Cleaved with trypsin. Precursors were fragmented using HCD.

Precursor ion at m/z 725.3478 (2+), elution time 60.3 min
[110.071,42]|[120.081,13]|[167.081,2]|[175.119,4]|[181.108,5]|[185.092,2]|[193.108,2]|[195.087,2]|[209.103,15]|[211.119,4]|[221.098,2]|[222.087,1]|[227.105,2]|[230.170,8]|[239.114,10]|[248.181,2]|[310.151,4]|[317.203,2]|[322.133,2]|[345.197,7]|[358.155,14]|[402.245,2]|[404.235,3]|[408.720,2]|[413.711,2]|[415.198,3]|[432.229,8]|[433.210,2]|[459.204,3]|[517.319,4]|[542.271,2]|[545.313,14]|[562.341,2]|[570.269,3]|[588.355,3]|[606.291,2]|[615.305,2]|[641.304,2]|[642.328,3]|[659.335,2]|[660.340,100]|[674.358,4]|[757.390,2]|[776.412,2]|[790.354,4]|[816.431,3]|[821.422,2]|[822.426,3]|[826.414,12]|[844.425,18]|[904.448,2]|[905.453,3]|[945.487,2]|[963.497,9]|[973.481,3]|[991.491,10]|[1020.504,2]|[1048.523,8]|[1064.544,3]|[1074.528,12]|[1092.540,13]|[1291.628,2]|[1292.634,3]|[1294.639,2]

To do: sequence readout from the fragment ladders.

The precursor ion (m/z 725.3478, charge 2+) has a neutral mass of 1448.681 Da.

y-ion ladder, read starting at the C-terminus, from H2O plus a proton (19.018):
y2 221.098: +202.080 = maybe A + M, or T + T; order not shown
y3 358.155: +137.057 = H
y4 459.204: +101.049 = T
y ion 790.354: +331.150 = a stretch that the mass alone does not identify
Step from the final y ion to the whole peptide (MH+): 659.33 = a stretch that the mass alone does not identify

From a start of one proton (1.007), the b ions read from the N-terminal end:
b1 345.197: +344.190 = D with the terminal +229.16
b2 432.229: +87.032 = S
b3 545.313: +113.084 = L/I
b4 660.340: +115.027 = D
b5 757.390: +97.050 = P
b6 844.425: +87.035 = S
b7 991.491: +147.066 = F
b8 1092.540: +101.049 = T
Taking water and the last b ion from MH+ leaves 339.14 = a stretch that the mass alone does not identify

What the steps support is [+229.1629]-DSLDPSFTH(202.080 Da); they leave the rest open. Leu and Ile weigh the same, so both are written L.

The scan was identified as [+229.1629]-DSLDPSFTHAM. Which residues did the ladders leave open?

- AM: calculated 202.078, observed 202.080
Its calculated mass is 1448.681 Da, and the precursor gives 1448.681.

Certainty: very high
Ion assignments:
mz,ion
221.10,y2
358.16,y3
459.20,y4
790.35,y7
345.20,b1
432.23,b2
545.31,b3
660.34,b4
757.39,b5
844.43,b6
991.49,b7
1092.54,b8
615.31,b9(2+)
642.33,b4-H2O
826.41,b6-H2O
973.48,b7-H2O
1074.53,b8-H2O
317.20,a1
404.24,a2
517.32,a3
816.43,a6
963.50,a7
1064.54,a8
167.08,internal PS-H2O
181.11,internal HA-CO
185.09,internal PS
209.10,internal HA
211.12,internal TH-CO
239.11,internal TH
310.15,internal THA
433.21,internal PSFT
570.27,internal PSFTH
641.30,internal PSFTHA
110.07,imm H
120.08,imm F
230.17,whole tag